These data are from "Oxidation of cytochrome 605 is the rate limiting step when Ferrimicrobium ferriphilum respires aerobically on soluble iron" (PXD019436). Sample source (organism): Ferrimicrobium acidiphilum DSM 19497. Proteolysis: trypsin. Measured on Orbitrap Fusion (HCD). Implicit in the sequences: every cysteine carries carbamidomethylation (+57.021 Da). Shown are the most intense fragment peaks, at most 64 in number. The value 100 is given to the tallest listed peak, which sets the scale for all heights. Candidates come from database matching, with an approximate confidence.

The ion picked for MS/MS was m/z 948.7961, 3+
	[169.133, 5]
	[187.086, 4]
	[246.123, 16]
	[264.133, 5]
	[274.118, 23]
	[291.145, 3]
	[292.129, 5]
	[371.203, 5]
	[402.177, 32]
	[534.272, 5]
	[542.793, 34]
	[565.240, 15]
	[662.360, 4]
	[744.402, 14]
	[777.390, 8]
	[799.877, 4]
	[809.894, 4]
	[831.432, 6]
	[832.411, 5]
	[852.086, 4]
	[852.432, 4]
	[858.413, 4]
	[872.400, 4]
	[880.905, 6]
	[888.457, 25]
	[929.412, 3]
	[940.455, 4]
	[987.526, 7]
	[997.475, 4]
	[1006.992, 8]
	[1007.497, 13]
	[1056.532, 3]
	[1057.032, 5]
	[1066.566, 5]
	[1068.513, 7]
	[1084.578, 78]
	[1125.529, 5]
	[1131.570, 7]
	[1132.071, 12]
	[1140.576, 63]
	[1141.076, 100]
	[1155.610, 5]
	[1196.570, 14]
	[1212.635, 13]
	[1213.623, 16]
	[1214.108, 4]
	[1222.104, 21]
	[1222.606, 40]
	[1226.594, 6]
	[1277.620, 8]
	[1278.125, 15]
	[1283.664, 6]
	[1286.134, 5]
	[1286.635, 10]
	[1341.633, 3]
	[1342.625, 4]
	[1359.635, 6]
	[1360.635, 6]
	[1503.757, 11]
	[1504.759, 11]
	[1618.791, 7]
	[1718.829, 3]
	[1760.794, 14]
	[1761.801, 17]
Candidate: SWQYPAVGHTVN(deam)GYAGAPVGSPIYHSK [0.99]
Molecular formula: C131H186N34O38 | Monoisotopic mass: 2843.3667 Da | Mass error: -0.1 ppm | Bond coverage: 17 of 26 | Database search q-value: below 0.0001 | Organism: Ferrimicrobium acidiphilum
Peak assignments: {"y3": 371.203, "y4": 534.272, "y6": 744.402, "y7": 831.432, "y8": 888.457, "y9": 987.526, "y10": 1084.578, "y10 2+": 542.793, "y11": 1155.610, "y12": 1212.635, "y13": 1283.664, "y15": 1503.757, "y16": 1618.791, "y16 2+": 809.894, "y20 2+": 1006.992, "y21 2+": 1056.532, "y23 2+": 1140.576, "y24 2+": 1222.104, "y25 2+": 1286.134, "b2": 274.118, "b3": 402.177, "b4": 565.240, "b11": 1226.594, "b12": 1341.633, "b17": 1760.794, "b17 2+": 880.905, "y10-H2O": 1066.566, "y23-H2O 2+": 1131.570, "y25-NH3 2+": 1277.620, "b8-NH3": 872.400, "a2": 246.123, "int. QY-CO": 264.133, "int. QY": 292.129, "y20 2+ 13C": 1007.497, "y21 2+ 13C": 1057.032, "y23-H2O 2+ 13C": 1132.071, "y23 2+ 13C": 1141.076, "y24 2+ 13C": 1222.606, "y25-NH3 2+ 13C": 1278.125, "y25 2+ 13C": 1286.635, "b12 13C": 1342.625, "y15 13C": 1504.759, "b17 13C": 1761.801}